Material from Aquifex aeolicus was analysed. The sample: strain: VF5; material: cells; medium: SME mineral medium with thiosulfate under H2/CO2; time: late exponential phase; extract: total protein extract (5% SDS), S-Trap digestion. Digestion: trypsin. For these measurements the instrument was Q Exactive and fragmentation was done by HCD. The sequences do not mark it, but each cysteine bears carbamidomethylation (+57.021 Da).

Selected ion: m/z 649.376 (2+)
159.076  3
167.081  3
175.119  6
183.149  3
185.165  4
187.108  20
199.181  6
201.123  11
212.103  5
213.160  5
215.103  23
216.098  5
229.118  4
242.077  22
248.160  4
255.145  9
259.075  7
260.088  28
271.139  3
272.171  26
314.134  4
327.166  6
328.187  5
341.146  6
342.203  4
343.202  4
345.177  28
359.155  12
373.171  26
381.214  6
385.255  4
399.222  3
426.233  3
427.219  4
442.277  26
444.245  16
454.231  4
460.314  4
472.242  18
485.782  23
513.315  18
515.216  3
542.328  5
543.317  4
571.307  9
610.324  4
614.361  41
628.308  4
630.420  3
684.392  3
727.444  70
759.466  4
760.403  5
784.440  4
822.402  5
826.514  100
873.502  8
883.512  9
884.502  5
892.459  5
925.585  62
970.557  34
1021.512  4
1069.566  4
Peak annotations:
175.119  y1
185.165  internal IV-CO
201.123  internal DI-CO
213.160  internal IV
229.118  internal DI
242.077  b3-H2O
255.145  y2-NH3
260.088  b3
272.171  y2
328.187  internal DIV
345.177  a4
373.171  b4
385.255  y3
442.277  y4
444.245  a5
454.231  b5-H2O
472.242  b5
513.315  y5
543.317  a6
571.307  b6
614.361  y6
684.392  b7
727.444  y7
826.514  y8
925.585  y9
Best match: GSDIVVITAGIPR [99%]
PTMs: none; Elemental formula: C57H100N16O18; Calculated monoisotopic mass: 1296.7402 Da; Bond coverage: 10 of 12; From protein: Malate dehydrogenase 2 (mdh2, O67581); Species: Aquifex aeolicus